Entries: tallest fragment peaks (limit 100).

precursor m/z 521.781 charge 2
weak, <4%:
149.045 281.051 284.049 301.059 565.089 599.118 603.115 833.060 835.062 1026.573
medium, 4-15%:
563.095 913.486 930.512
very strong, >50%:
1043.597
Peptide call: IQTQTPQQV
Confidence: 60%
Not ruled out: none found
Peak annotations: none

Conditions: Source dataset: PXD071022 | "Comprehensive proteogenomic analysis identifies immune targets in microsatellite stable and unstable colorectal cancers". Source species: Homo sapiens. Data were acquired on peptides that had not been treated with a protease. The peptides were measured on Orbitrap Ascend.